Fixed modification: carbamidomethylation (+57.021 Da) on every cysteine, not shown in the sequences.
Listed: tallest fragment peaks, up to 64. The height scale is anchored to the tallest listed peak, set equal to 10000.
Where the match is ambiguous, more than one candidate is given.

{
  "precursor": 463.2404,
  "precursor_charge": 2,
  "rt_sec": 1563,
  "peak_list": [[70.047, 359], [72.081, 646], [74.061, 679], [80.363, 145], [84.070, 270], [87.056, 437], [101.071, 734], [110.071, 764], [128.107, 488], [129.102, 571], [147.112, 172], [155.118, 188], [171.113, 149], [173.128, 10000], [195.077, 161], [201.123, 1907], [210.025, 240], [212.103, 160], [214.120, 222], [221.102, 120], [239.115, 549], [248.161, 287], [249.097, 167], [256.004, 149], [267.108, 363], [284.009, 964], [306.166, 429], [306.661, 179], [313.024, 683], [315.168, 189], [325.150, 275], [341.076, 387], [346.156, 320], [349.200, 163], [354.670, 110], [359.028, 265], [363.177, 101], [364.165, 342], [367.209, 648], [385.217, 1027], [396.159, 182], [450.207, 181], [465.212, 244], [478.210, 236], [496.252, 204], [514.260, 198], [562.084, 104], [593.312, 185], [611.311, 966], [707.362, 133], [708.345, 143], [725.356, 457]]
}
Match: TVNPEHTK
Confidence in the match: high
Competing matches: -
Mods: none | Elemental formula: C39H64N12O14 | Monoisotopic mass: 924.4665 Da | Precursor error: -0.3 ppm | Intensity explained: 74% | Source protein: UDP-glucose 4-epimerase (cap4J, A0A0H2UNF8) | Residues: 159-166 | Protein's organism: Streptococcus pneumoniae | Measured neutral mass: 924.466 Da | Order not shown by the fragments: T1-V2
Peak identities:
72.08	immonium V
74.06	a1
87.06	immonium N
110.07	immonium H
129.10	y1-H2O
147.11	y1
173.13	a2
201.12	b2
212.10	int(NP)
214.12	int(VN)
221.10	int(HT-H2O)
239.12	int(HT)
248.16	y2
249.10	int(EH-H2O)
267.11	int(EH)
306.17	y5++
315.17	b3
354.67	y6-NH3++
363.18	y6++
367.21	y3-H2O
385.22	y3
496.25	y4-H2O
514.26	y4
593.31	y5-H2O
611.31	y5
725.36	y6

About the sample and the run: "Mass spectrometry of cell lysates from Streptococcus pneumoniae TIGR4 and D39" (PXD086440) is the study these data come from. Species in the dataset: Streptococcus pneumoniae TIGR4 and Streptococcus pneumoniae D39. The protease used was trypsin. Acquisition instrument: Q Exactive HF.